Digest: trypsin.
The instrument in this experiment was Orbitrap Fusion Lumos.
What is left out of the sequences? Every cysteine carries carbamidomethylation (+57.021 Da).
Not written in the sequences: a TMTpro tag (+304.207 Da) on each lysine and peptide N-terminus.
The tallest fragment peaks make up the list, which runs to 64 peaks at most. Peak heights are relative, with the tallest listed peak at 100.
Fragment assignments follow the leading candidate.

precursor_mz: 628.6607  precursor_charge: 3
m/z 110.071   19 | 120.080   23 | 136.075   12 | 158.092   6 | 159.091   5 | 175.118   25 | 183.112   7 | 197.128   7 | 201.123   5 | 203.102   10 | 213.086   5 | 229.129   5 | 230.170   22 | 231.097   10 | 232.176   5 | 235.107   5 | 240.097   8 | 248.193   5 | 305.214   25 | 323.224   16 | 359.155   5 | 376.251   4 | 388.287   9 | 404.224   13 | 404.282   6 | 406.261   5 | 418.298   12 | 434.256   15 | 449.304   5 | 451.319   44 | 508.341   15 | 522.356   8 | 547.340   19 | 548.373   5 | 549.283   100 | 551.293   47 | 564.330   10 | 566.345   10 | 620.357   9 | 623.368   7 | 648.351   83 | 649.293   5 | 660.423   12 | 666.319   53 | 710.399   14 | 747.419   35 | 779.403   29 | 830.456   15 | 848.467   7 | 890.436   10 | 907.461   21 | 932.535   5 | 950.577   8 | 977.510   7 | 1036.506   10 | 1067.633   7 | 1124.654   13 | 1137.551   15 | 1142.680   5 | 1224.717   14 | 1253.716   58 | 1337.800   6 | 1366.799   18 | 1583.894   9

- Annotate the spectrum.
  175.12 y1
404.22 y4
551.29 y5
666.32 y6
779.40 y7
907.46 y8
1036.51 y9
1137.55 y10
434.26 b1
549.28 b2
648.35 b3
747.42 b4
848.47 b5
977.51 b6
158.09 y1-NH3
229.13 y2-NH3
649.29 y6-NH3
890.44 y8-NH3
830.46 b5-H2O
406.26 a1
620.36 a3
183.11 VT-H2O internal
201.12 VT internal
203.10 TE-CO internal
213.09 TE-H2O internal
231.10 TE internal
235.11 FS internal
359.16 TEQ internal
120.08 imm. F
305.21 intact tag

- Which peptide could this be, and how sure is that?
  EDVVTEQIDFSAAR
Probability correct: 99%
Close rivals: none in contention

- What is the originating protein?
  PALM2-AKAP2 fusion protein (Pakap, O54931), residues 531 to 544.

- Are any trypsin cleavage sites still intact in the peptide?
  No site was missed.